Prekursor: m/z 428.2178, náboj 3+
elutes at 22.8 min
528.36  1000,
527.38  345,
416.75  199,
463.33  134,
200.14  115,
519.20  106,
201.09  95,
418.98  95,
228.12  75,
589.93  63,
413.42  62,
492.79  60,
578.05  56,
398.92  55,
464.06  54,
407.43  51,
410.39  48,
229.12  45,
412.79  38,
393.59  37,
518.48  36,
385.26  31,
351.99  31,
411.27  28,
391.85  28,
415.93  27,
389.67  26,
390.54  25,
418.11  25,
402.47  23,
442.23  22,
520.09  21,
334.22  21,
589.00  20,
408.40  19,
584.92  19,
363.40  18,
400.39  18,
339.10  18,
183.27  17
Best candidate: NIATSGKFSSDR (high)
Formula: C53H87N17O20 | Theoretical neutral mass: 1281.6313 Da | Share of listed intensity explained: 46% | Neutral mass: 1281.632 Da
Peak assignments: 200.14: a2 | 228.12: b2 | 410.39: b8^2 | 442.23: y8^2 | 464.06: y4 | 492.79: y9^2 | 519.20: y10-18^2 | 528.36: y10^2

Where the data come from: The origin of the sample is Mus musculus. Protease used: trypsin. MS instrument: LTQ Orbitrap Elite | fragmentation: CID. Low-resolution MS/MS; allow 0.5 m/z on fragment masses.